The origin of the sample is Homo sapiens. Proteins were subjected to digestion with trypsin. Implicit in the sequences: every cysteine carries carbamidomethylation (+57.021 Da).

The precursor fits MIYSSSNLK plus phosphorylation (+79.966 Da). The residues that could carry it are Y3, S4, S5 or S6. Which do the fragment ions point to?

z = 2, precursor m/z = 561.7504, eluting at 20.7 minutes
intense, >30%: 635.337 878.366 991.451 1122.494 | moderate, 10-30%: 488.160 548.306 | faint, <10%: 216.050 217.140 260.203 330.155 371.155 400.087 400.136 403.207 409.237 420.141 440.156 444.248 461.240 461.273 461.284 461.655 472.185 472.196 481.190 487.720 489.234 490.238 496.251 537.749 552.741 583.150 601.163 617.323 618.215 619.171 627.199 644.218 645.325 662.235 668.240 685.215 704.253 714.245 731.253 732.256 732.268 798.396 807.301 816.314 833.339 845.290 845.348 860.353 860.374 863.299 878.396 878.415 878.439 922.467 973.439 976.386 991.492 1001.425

Placement on Y3 fits b3 at 488.160 and y6 at 635.337; placement on S4 does not. b3 at 488.160, y5 at 548.306 and y6 at 635.337 will fit Y3 but will not fit S5. Looking at b3 at 488.160, y5 at 548.306 and y6 at 635.337, the match is with Y3, not with S6. The location is Y3: MIY[+79.9663]SSSNLK.

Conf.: 99%
Annotated peaks: 878.366 y7, 1122.494 precursor, 991.451 y8, 635.337 y6, 548.306 y5, 488.160 b3, 217.140 a2, 860.353 y7-H2O, 973.439 y8-H2O, 863.299 b7, 461.273 y4, 552.741 precursor-H2O++, 731.253 b6-H2O, 617.323 y6-H2O, 644.218 b5-H2O, 444.248 y4-NH3, 487.720 y8-NH3++, 662.235 b5, 976.386 b8, 845.290 b7-H2O